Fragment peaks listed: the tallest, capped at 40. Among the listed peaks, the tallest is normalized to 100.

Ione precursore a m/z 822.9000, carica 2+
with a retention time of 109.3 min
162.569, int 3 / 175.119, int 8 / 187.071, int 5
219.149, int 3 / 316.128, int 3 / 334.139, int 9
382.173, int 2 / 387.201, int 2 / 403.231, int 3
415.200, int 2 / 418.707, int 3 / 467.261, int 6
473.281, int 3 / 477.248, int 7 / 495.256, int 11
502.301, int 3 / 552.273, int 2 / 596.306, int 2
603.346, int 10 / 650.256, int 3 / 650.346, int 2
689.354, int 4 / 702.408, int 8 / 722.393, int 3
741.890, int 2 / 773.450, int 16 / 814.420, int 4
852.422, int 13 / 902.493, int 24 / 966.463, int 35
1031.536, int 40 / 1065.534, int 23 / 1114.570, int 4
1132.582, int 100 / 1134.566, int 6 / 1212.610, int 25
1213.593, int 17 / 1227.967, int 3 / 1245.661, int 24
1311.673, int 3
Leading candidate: EGFVFVNYSEGQIR - high, 90%
Modifications: none
Elemental formula: C75H109N19O23
Calculated mass: 1643.7944 Da
Mass error: -5.4 ppm
Bonds covered: 9 of 13
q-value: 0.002
Measured neutral mass: 1643.785 Da
Marked peaks: 175.119 [y1 +R], 473.281 [y4 +GQI], 689.354 [y6 +SE], 852.422 [y7 +Y], 966.463 [y8 +N], 1065.534 [y9 +V], 1212.610 [y10 +F], 1311.673 [y11 +V], 187.071 [b2 +EG], 334.139 [b3 +F], 316.128 [b3-H2O], 415.200 [b4-H2O]

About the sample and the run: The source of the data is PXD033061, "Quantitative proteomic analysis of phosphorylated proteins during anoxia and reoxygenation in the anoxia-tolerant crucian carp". The sample under study is from Carassius carassius. Sample conditions: material: brain; extract: phosphopeptides (TiO2 enrichment). enzyme=trypsin. The data come from Q Exactive.